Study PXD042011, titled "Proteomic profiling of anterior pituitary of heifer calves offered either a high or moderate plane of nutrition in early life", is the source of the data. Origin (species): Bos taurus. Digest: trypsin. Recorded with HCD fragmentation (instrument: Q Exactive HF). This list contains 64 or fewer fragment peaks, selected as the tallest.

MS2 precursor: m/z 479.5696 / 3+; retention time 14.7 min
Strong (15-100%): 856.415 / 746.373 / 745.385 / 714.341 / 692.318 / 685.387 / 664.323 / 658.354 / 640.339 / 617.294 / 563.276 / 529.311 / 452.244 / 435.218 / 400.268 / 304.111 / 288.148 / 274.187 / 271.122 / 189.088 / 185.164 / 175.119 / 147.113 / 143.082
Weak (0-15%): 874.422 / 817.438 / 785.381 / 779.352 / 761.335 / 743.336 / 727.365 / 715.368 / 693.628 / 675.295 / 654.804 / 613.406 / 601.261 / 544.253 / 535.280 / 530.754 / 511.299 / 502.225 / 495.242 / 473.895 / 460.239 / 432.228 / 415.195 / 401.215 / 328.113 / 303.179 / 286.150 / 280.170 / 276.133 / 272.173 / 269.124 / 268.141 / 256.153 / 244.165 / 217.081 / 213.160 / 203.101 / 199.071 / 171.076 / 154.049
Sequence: MRFQESEERPK [high]
Modifications: none
Precursor error: -0.6 ppm
Matched intensity: 56%
Bond coverage: 9 of 10
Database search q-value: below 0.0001
Protein match: Heat shock 70 kDa protein 4 (HSPA4, E1BBY7)
Residues: 687-697
Species: Bos taurus
Residues the ladder does not order: M1-R2
Interpreted peaks: [(147.113, "y1 +K"), (244.165, "y2 +P"), (400.268, "y3 +R"), (529.311, "y4 +E"), (658.354, "y5 +E"), (745.385, "y6 +S"), (874.422, "y7 +E"), (288.148, "b2 +MR"), (435.218, "b3 +F"), (563.276, "b4 +Q"), (692.318, "b5 +E"), (779.352, "b6 +S"), (511.299, "y4-H2O"), (256.153, "y4-H2O^2"), (640.339, "y5-H2O"), (727.365, "y6-H2O"), (856.415, "y7-H2O"), (271.122, "b2-NH3"), (675.295, "b5-NH3"), (761.335, "b6-H2O"), (535.280, "a4"), (664.323, "a5"), (473.895, "p-NH3^3"), (189.088, "internal-ES-CO"), (199.071, "internal-ES-H2O"), (217.081, "internal-ES"), (268.141, "internal-ER-H2O"), (276.133, "internal-FQ"), (286.150, "internal-ER"), (415.195, "internal-EER"), (502.225, "internal-SEER")]